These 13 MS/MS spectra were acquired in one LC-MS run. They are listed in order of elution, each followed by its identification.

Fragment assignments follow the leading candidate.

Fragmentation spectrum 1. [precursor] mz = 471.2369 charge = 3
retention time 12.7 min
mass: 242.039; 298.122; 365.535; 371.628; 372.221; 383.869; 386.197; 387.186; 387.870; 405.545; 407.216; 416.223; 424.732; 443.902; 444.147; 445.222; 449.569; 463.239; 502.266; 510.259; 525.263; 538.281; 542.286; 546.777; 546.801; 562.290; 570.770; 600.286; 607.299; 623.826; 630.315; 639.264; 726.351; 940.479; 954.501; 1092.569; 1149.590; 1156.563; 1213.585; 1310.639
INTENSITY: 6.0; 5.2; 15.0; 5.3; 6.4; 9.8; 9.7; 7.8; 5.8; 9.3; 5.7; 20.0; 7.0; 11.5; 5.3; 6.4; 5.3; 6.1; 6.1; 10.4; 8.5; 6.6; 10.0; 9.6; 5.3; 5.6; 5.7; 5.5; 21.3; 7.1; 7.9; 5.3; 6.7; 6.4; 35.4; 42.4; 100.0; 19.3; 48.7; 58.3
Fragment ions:
y6^2+	372.221
y8^2+ +M[+15.9949]E	510.259
y9 +H	1156.563
y10 +G	1213.585
y10^2+	607.299
y11 +P	1310.639
y4-17	542.286
y9-64	1092.569
y10-64	1149.590
ID: TPGHM[+15.9949]EAIRPMR
ID confidence: 85%
Close rivals: none of these 15%
Explained intensity: 55% | Neutral mass: 1410.689 Da

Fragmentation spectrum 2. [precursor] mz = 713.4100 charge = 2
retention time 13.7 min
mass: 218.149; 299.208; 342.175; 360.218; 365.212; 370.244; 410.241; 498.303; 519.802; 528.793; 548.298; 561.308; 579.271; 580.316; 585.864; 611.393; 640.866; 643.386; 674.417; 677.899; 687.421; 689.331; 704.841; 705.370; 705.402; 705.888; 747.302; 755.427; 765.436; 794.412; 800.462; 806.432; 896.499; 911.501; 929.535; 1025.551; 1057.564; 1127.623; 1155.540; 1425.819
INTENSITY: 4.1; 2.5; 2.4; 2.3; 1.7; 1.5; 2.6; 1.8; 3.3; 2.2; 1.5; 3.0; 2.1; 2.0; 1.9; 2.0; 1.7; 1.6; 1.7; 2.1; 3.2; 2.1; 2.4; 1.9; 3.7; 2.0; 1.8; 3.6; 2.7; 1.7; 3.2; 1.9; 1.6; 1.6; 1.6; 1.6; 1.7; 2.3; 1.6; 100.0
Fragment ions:
y2 +AK	218.149
y9	800.462
y11^2+ +QQ	528.793
y12 +A	1127.623
y14^2+ +KV	677.899
b3 +AKV	299.208
b4 +A	370.244
b5 +Q	498.303
b9	896.499
b12^2+ +GAA	548.298
y10-17	911.501
prec	1425.819
ID: AKVAQQQAAGAALAK
ID confidence: 90%
Close rivals: n/a
Explained intensity: 67% | Neutral mass: 1424.805 Da

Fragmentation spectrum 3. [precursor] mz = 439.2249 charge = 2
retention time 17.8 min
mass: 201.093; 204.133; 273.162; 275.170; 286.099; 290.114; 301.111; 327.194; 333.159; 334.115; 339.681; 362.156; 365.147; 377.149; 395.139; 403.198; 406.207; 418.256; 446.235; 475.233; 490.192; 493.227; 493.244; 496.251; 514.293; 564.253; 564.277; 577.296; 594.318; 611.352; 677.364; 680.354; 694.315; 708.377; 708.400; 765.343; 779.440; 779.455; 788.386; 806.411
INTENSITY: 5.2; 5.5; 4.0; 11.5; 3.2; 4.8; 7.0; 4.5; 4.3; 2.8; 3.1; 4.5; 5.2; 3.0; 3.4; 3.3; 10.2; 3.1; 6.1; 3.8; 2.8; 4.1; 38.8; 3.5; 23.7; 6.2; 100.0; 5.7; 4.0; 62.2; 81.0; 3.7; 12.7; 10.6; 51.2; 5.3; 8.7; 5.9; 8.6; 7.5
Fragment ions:
y2 +GK	204.133
y3 +A	275.170
y4 +M	406.207
y5 +S	493.244
y6 +A	564.277
y7 +L	677.364
y8 +E	806.411
y5-18	475.233
y8-18	788.386
int ASM	290.114
int LASM	403.198
ID: AELASMAGK
ID confidence: 99%
Close rivals: n/a
Explained intensity: 50% | Neutral mass: 876.435 Da

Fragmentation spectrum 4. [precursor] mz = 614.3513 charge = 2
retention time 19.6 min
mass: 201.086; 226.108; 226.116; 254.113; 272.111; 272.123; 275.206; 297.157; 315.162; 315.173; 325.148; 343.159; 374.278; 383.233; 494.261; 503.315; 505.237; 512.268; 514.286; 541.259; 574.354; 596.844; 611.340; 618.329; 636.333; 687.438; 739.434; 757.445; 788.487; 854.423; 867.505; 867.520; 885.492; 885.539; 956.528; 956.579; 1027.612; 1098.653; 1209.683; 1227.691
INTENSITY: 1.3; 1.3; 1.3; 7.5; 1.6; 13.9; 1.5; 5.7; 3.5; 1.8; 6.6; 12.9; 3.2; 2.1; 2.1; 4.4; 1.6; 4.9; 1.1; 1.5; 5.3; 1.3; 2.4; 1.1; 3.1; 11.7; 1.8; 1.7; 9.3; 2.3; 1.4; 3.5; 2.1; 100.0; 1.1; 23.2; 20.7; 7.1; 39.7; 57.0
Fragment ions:
y2 +KK	275.206
y3 +V	374.278
y4 +E	503.315
y5 +A	574.354
y6 +L	687.438
y7 +T	788.487
y8 +P	885.539
y9 +A	956.579
y10 +A	1027.612
y11 +A	1098.653
b2 +EA	201.086
b3 +A	272.123
b4 +A	343.159
b6 +PT	541.259
b9 +LAE	854.423
y8-18	867.520
b3-18	254.113
b4-18	325.148
b7-18	636.333
prec	1227.691
int PTLAE	512.268
int PTLAEV	611.340
ID: EAAAPTLAEVKK
ID confidence: 99%
Close rivals: n/a
Explained intensity: 81% | Neutral mass: 1226.688 Da

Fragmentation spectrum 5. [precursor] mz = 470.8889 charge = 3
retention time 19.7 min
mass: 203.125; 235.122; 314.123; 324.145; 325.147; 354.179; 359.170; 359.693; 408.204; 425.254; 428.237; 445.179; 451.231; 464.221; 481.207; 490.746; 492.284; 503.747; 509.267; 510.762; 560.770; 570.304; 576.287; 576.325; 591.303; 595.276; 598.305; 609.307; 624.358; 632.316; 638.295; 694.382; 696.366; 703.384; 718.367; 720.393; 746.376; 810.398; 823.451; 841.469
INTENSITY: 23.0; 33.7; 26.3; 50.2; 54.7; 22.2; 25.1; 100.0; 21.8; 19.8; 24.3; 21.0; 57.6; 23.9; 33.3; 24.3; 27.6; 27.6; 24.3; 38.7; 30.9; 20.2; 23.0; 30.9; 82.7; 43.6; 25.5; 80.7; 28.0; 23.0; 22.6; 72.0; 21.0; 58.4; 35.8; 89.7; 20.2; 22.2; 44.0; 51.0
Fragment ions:
b2 +HW	324.145
b5 +IAT	609.307
b6 +H	746.376
b8^2+ +PY	503.747
b10^2+ +GG	560.770
b5-18	591.303
b11-18^2+	595.276
ID: HWIATHPYGGSGQ
ID confidence: 90%
Close rivals: n/a
Explained intensity: 22% | Neutral mass: 1409.645 Da

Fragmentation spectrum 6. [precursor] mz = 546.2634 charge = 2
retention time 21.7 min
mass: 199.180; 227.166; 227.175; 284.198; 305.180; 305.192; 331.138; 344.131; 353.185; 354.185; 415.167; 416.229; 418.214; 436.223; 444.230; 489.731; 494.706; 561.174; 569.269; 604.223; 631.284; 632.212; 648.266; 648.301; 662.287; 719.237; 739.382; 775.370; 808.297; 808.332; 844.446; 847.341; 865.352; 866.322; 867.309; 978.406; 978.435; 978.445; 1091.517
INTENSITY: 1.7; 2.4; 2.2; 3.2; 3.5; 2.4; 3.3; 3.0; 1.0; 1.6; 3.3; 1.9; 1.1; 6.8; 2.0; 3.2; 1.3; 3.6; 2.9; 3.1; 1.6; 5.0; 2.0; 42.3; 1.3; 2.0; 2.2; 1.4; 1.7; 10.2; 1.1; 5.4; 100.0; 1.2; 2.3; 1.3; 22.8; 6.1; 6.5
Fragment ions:
y3 +ASK	305.180
y4 +M	436.223
y6 +PD	648.301
y7 +C[+57.0215]	808.332
y8 +G	865.352
y9 +I	978.435
b2 +II	227.175
b3 +G	284.198
b4 +C[+57.0215]	444.230
y4-18	418.214
y6-17	631.284
y8-18	847.341
a2	199.180
prec	1091.517
int PDMA	415.167
ID: IIGC[+57.0215]PDMASK
ID confidence: 99%
Close rivals: n/a
Explained intensity: 79% | Neutral mass: 1090.512 Da

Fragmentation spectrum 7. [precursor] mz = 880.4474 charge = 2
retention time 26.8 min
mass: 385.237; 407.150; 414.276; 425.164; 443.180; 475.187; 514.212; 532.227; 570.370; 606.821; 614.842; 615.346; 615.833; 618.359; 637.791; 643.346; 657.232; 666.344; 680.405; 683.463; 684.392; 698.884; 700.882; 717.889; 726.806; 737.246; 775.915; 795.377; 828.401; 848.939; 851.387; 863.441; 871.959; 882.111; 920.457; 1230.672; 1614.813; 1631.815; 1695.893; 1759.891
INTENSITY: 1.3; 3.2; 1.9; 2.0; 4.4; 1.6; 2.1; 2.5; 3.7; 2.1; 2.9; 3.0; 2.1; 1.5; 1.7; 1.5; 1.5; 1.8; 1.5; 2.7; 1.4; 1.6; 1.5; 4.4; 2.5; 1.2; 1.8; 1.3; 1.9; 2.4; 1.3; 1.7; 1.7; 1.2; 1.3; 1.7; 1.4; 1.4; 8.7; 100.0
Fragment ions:
y4	414.276
y5 +R	570.370
y6 +L	683.463
y11^2+	614.842
y13^2+ +TA	700.882
b5	532.227
b4-18	443.180
b5-18	514.212
prec	1759.891
y11^2+ isotope	615.346
ID: [+42.0106]-TDTTAPM[+15.9949]TEALRPVAK
ID confidence: 90%
Close rivals: n/a
Explained intensity: 67% | Neutral mass: 1758.880 Da

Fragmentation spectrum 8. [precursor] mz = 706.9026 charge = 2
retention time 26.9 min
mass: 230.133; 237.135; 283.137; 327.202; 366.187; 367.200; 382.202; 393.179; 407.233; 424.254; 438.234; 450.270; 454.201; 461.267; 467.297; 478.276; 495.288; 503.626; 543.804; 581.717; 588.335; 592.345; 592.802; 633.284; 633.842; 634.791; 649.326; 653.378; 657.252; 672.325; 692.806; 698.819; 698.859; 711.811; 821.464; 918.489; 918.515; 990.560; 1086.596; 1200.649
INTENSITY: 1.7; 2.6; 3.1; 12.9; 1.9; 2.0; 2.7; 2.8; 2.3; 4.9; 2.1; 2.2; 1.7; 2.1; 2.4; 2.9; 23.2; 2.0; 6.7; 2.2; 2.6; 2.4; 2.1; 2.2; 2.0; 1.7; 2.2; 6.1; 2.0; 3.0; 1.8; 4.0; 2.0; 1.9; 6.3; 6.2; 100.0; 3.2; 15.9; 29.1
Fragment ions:
y6	653.378
y8 +PA	821.464
y9 +P	918.515
y11 +PA	1086.596
y11^2+	543.804
y12 +N	1200.649
b3 +LVN	327.202
b4 +P	424.254
b5 +A	495.288
b6 +P	592.345
b4-17	407.233
a5	467.297
ID: LVNPAPPAPVGQPR
ID confidence: 90%
Close rivals: n/a
Explained intensity: 75% | Neutral mass: 1411.791 Da

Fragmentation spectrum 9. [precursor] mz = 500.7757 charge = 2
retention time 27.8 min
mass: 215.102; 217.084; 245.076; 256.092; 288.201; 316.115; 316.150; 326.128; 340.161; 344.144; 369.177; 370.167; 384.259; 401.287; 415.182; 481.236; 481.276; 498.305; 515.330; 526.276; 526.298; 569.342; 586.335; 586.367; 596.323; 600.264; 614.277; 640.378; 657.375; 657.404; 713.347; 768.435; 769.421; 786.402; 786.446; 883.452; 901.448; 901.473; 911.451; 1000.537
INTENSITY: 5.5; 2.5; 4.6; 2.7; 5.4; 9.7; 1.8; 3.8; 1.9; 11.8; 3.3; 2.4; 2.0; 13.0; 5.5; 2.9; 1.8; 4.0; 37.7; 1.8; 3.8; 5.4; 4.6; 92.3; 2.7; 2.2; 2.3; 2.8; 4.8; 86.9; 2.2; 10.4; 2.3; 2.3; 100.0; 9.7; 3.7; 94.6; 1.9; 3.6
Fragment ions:
y2 +LR	288.201
y3 +L	401.287
y4 +N	515.330
y5 +A	586.367
y6 +A	657.404
y7 +E	786.446
y8 +D	901.473
b2 +VD	215.102
b3 +E	344.144
b4 +A	415.182
b6 +AN	600.264
b7 +L	713.347
y3-17	384.259
y4-17	498.305
y5-17	569.342
y6-17	640.378
y7-18	768.435
y7-17	769.421
a3	316.150
prec	1000.537
int DE-28	217.084
int DE	245.076
int DEA	316.115
ID: VDEAANLLR
ID confidence: 99%
Close rivals: n/a
Explained intensity: 90% | Neutral mass: 999.537 Da

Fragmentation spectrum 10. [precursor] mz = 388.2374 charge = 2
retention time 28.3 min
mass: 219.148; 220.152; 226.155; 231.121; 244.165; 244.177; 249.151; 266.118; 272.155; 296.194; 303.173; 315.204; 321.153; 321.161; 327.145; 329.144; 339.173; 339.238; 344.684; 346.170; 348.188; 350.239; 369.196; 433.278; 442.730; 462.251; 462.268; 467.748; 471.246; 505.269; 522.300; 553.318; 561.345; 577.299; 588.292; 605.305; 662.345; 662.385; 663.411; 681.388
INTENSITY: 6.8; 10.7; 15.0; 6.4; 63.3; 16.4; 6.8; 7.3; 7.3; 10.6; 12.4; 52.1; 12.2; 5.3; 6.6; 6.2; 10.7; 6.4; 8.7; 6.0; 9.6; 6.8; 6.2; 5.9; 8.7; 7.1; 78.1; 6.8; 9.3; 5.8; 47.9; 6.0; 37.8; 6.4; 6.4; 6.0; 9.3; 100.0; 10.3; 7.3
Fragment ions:
y2 +PK	244.165
y3 +A	315.204
y4 +F	462.268
y5 +V	561.345
y6 +T	662.385
y2-18	226.155
b3-18	296.194
ID: LTVFAPK
ID confidence: 99%
Close rivals: n/a
Explained intensity: 54% | Neutral mass: 774.460 Da

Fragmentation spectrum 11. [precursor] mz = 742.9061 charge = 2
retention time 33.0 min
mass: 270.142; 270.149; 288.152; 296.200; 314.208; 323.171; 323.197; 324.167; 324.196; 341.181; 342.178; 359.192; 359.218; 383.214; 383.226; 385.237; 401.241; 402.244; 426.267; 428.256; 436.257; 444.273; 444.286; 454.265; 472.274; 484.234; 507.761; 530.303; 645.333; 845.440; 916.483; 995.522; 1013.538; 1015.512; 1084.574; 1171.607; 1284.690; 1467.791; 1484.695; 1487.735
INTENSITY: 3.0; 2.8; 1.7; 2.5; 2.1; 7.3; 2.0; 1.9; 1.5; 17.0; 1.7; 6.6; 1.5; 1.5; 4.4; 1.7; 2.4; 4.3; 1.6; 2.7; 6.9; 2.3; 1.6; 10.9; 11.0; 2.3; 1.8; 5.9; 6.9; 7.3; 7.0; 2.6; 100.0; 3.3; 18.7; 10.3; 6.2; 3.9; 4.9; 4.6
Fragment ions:
y4	402.244
y5 +Q	530.303
y6 +D	645.333
y8 +TV	845.440
y9 +A	916.483
y10 +P	1013.538
y11 +A	1084.574
y12 +S	1171.607
y13 +L	1284.690
b3 +LSL	314.208
b4 +S	401.241
b5 +A	472.274
y10-18	995.522
b3-18	296.200
b4-18	383.226
b5-18	454.265
int PAT	270.142
int APAT	341.181
int SLSA	359.192
ID: LSLSAPATVDQAGVR
ID confidence: 99%
Close rivals: n/a
Explained intensity: 79% | Neutral mass: 1483.798 Da

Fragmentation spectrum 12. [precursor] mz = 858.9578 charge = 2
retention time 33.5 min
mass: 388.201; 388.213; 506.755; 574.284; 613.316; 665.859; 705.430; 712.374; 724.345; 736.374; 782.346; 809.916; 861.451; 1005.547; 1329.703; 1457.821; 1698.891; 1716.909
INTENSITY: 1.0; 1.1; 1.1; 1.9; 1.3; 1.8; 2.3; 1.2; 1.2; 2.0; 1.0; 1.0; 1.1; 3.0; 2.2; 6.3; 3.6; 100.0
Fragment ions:
y6	705.430
y10	1005.547
y13 +PQV	1329.703
y14 +K	1457.821
b3 +VC[+57.0215]K	388.201
b5 +PQ	613.316
b6 +V	712.374
b10^2+	506.755
b14^2+	736.374
prec	1716.909
ID: VC[+57.0215]KPQVAGGDFAQLVK
ID confidence: 90%
Close rivals: n/a
Explained intensity: 90% | Neutral mass: 1715.901 Da

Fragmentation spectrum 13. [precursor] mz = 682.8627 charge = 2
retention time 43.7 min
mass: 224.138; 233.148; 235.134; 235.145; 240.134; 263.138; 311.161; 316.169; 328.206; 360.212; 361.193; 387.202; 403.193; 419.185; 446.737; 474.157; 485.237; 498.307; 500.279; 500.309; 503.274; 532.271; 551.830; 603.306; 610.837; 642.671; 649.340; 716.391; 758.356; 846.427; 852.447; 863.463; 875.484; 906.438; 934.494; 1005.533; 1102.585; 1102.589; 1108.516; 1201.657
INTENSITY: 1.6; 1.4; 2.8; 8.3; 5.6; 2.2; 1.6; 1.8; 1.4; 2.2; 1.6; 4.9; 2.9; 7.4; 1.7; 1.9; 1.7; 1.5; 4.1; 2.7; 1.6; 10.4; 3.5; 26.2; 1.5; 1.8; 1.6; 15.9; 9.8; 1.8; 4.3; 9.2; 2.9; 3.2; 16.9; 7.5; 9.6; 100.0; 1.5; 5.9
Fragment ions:
y3 +EDR	419.185
y4 +I	532.271
y5 +A	603.306
y6 +I	716.391
y7 +F	863.463
y8 +A	934.494
y9 +A	1005.533
y9^2+	503.274
y10 +P	1102.589
y11 +V	1201.657
b2 +YV	263.138
b6	649.340
y7-17	846.427
a2	235.145
int PAA	240.134
int PAAF	387.202
ID: YVPAAFIAIEDR
ID confidence: 99%
Close rivals: n/a
Explained intensity: 77% | Neutral mass: 1363.711 Da

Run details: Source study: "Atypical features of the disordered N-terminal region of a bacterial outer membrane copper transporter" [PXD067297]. The sample under study is from Caulobacter vibrioides NA1000. Caulobacter vibrioides strains with mutated or truncated PcoB (outer membrane copper transporter) and PcoA were compared by proteomics of periplasmic/outer membrane fractions. The study asks how the PcoB N-terminal domain affects PcoA and PcoB abundance and stability. Conditions of this sample: strain: NA1000; medium: PYE. enzyme=trypsin. The instrument in this experiment was timsTOF Pro.